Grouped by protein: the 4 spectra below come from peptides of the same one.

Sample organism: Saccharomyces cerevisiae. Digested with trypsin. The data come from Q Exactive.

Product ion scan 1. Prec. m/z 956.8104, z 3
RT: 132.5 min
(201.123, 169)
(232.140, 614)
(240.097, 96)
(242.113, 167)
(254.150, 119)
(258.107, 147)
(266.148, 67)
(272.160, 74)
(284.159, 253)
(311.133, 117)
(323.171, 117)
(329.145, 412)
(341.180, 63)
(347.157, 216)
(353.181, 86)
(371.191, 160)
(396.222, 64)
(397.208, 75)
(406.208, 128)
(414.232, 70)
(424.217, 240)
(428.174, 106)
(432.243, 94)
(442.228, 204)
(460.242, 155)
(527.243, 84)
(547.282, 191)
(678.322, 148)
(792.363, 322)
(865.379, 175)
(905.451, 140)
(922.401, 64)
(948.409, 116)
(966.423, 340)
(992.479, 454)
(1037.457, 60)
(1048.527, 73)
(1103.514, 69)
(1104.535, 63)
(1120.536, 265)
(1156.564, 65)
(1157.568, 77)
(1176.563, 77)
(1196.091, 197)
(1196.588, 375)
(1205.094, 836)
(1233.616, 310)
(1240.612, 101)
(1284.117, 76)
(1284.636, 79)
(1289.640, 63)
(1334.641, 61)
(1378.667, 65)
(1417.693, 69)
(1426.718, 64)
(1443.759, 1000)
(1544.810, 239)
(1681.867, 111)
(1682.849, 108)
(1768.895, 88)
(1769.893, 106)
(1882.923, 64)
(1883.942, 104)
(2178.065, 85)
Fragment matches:
- 232.140: y2
- 547.282: y5
- 678.322: y6
- 792.363: y7
- 905.451: y8
- 992.479: y9
- 1120.536: y10
- 1233.616: y11
- 1443.759: y13
- 1544.810: y14
- 1681.867: y15
- 1768.895: y16
- 1882.923: y17
- 1048.527: y19 2+
- 1156.564: y21 2+
- 1240.612: y23 2+
- 1284.117: y24 2+
- 1334.641: y25 2+
- 201.123: b2
- 460.242: b5
- 1205.094: b23 2+
- 1103.514: y10-NH3
- 1426.718: y13-NH3
- 1104.535: y20-NH3 2+
- 284.159: b3-H2O
- 371.191: b4-H2O
- 442.228: b5-H2O
- 1196.091: b23-H2O 2+
- 432.243: a5
- 347.157: STSA internal
- 428.174: PSEN internal
- 527.243: PSENV internal
- 1196.588: b23-H2O 2+ M+1
- 1769.893: y16 M+1
- 1883.942: y17 M+1
Candidate sequences:
1) LSTSAPSENVNSHTPILQSLNMSLDGR (confidence 99%)

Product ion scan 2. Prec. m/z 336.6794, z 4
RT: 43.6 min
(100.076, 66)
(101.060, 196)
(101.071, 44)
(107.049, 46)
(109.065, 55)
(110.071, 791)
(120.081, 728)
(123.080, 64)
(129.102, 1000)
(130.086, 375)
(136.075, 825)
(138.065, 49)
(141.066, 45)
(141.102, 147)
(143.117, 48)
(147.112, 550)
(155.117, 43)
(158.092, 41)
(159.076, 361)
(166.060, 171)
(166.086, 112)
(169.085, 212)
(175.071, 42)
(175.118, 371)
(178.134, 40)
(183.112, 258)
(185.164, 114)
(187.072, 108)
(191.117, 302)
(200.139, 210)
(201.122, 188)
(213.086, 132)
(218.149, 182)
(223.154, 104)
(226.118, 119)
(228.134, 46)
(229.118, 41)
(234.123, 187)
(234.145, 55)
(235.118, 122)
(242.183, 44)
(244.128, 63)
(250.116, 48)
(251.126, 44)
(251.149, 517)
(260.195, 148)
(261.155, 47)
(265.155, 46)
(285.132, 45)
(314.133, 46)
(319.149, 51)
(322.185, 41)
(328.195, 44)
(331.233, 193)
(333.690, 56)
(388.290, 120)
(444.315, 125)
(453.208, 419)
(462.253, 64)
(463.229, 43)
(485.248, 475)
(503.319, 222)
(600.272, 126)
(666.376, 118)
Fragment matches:
- 147.112: y1
- 260.195: y2
- 388.290: y3
- 503.319: y4
- 666.376: y5
- 333.690: y5 2+
- 251.149: b2
- 463.229: b4
- 129.102: y1-H2O
- 130.086: y1-NH3
- 242.183: y2-H2O
- 223.154: a2
- 314.133: PDT internal
- 110.071: Imm-H
- 136.075: Imm-Y
Candidate sequences:
1) LHPDTNYDKIK (confidence 99%)

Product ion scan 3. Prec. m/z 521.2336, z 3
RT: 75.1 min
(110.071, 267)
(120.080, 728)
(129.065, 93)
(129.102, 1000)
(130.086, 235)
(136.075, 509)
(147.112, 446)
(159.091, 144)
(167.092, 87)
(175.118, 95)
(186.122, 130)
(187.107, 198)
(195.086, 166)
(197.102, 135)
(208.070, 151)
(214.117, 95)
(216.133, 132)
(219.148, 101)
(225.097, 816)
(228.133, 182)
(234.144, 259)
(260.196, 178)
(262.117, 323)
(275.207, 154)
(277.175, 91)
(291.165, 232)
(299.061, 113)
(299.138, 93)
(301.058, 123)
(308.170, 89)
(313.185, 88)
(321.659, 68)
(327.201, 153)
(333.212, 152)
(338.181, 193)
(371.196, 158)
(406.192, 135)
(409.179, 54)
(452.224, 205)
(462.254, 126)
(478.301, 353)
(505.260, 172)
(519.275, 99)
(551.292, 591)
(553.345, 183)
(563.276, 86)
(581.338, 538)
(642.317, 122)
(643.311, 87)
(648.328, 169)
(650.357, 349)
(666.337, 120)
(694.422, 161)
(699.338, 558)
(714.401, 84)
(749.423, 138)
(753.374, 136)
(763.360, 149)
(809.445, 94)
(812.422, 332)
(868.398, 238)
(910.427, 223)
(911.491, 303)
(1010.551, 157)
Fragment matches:
- 147.112: y1
- 234.144: y2
- 333.212: y3
- 462.254: y4
- 648.328: y5
- 763.360: y6
- 910.427: y7
- 563.276: y9 2+
- 129.102: y1-H2O
- 130.086: y1-NH3
- 216.133: y2-H2O
- 120.080: Imm-F
- 159.091: Imm-W
Candidate sequences:
1) M(ox)SSDSKFDWEVSK (confidence 99%)

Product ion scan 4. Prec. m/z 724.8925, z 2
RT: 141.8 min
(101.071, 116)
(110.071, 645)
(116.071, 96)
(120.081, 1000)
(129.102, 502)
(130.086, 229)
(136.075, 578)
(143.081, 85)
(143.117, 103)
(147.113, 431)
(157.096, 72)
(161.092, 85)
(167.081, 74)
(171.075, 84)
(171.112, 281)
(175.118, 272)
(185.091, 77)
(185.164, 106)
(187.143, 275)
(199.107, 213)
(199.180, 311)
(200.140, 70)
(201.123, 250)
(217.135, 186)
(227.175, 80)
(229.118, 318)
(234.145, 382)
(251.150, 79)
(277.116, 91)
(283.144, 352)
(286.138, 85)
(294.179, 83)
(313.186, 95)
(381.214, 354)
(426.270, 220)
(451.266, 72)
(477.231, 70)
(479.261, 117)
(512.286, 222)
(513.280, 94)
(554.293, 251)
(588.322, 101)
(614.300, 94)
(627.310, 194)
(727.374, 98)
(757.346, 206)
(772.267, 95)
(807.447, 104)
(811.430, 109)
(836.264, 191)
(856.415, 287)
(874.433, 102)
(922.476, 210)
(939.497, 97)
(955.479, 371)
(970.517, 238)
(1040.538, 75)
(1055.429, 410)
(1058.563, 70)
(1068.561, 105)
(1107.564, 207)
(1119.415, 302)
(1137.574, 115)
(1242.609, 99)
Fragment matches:
- 147.113: y1
- 234.145: y2
- 381.214: y3
- 807.447: y7
- 970.517: y8
- 1107.564: y9
- 554.293: y9 2+
- 229.118: b2
- 479.261: b4
- 757.346: b6
- 856.415: b7
- 955.479: b8
- 1068.561: b9
- 129.102: y1-H2O
- 130.086: y1-NH3
- 201.123: a2
- 451.266: a4
- 199.180: LL-CO internal
- 227.175: LL internal
- 251.150: LH internal
- 477.231: YDVV internal
- 110.071: Imm-H
- 120.081: Imm-F
- 136.075: Imm-Y
Candidate sequences:
1) DLLHYDVVIFSK (confidence 99%)

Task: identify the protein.
Arrestin-related trafficking adapter 6 (ALY1, P36117).

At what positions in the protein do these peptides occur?
DLLHYDVVIFSK (349-360), LHPDTNYDKIK (473-483), LSTSAPSENVNSHTPILQSLNMSLDGR (754-780), MSSDSKFDWEVSK (872-884).

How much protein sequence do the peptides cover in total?
In residues: 63 of 915, or 7%.